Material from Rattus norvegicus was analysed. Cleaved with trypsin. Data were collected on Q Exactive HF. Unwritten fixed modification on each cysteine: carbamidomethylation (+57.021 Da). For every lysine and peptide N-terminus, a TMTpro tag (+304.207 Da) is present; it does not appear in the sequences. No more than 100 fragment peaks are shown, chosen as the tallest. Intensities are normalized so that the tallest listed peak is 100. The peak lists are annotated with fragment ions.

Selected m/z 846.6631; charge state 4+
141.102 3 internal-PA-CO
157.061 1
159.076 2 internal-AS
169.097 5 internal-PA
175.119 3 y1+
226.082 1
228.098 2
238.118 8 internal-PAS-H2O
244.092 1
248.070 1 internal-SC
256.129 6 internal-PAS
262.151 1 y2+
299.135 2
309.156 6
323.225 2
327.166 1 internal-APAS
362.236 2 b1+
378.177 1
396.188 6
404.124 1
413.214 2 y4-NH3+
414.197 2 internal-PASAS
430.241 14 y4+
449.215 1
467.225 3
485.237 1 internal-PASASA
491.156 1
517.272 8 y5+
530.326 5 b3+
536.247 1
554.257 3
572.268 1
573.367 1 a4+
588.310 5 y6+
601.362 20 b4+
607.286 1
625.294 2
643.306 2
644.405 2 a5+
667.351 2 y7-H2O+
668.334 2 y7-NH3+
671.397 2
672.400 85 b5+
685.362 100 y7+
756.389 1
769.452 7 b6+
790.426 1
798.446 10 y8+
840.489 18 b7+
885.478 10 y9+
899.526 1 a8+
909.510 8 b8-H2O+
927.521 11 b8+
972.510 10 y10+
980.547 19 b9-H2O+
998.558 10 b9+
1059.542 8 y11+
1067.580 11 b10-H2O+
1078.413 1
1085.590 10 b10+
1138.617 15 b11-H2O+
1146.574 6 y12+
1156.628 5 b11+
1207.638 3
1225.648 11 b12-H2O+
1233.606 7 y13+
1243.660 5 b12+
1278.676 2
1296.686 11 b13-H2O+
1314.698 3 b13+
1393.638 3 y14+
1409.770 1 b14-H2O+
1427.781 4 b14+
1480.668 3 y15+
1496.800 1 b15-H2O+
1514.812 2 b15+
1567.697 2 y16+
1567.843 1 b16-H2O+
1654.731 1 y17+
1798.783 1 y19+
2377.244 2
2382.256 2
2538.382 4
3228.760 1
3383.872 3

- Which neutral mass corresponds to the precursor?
  Taking the proton mass 1.00728 off the m/z and then multiplying by 4 gives 3382.623 Da.

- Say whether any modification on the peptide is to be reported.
  No, none.

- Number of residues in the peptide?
  35 residues.

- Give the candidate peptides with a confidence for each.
  GPAAAPASASASALSAGSSSSCSSSSSLPASPASR
Chance of being right: 99%

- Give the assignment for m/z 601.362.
  For m/z 601.362, the assignment is b4+: the first 4 residues (GPAA), charge 1+.

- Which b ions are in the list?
  b1, b3, b4, b5, b6, b7, b8, b9, b10, b11, b12, b13, b14 and b15.

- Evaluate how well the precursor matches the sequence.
  By calculation the m/z is 846.6631, which means an error of 0.0 ppm.

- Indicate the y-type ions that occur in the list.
  y1, y2, y4, y5, y6, y7, y8, y9, y10, y11, y12, y13, y14, y15, y16, y17 and y19.